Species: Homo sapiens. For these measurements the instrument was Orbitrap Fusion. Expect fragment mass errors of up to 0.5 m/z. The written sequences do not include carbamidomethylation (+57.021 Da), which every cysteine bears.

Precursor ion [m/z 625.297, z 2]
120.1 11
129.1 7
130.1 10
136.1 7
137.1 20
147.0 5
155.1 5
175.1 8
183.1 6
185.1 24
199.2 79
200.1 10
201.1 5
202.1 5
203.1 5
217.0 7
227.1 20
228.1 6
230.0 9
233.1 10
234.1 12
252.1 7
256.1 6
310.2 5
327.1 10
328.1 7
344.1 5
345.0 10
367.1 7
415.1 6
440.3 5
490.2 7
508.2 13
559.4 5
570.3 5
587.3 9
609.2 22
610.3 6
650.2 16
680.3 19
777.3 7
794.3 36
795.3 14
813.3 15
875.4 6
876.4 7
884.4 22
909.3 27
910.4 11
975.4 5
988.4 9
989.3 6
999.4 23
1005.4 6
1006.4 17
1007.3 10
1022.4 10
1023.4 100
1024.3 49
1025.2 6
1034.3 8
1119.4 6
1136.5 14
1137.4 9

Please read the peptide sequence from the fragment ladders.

The neutral mass is 1248.579 Da for the 2+ precursor at m/z 625.297.

y series, read from the C-terminus, starting from water plus a proton (19.018):
y(n) 185.1: +166.1 = an unread stretch
y(n) 345.0: +159.9 = C(+57.02)
y(n) 508.2: +163.2 = Y
y(n) 609.2: +101.0 = T
y(n) 680.3: +71.1 = A
y(n) 794.3: +114.0 = N
y(n) 909.3: +115.0 = D
y(n) 1023.4: +114.1 = N
y(n) 1136.5: +113.1 = L/I
Mass difference, last y ion to MH+: 113.1 = L/I

b ladder from the N-terminus, baseline proton = 1.007:
b2 227.1: +226.1 = a gap that could be E + P, or L/I + L/I
b(n) 570.3: +343.2 = an unread stretch

These singly charged ions give only part of the sequence: LLNDNATYC[166.1]. I and L are not distinguished.

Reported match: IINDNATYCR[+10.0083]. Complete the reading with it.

R[+10.0083] accounts for the 166.1 gap (calc. 166.109).
Total: 1248.580 Da calculated, 1248.579 Da from the precursor.

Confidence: high
Ions assigned:
y1: 185.1
y2: 345.0
y3: 508.2
y4: 609.2
y5: 680.3
y6: 794.3
y7: 909.3
y8: 1023.4
y9: 1136.5
b2: 227.1
b5: 570.3
y2-H2O: 327.1
y3-H2O: 490.2
y6-NH3: 777.3
y8-H2O: 1005.4
y8-NH3: 1006.4
y9-NH3: 1119.4
a2: 199.2
Y immonium: 136.1
y4 isotope: 610.3
y6 isotope: 795.3
y7 isotope: 910.4
y8-NH3 isotope: 1007.3
y8 isotope: 1024.3
y9 isotope: 1137.4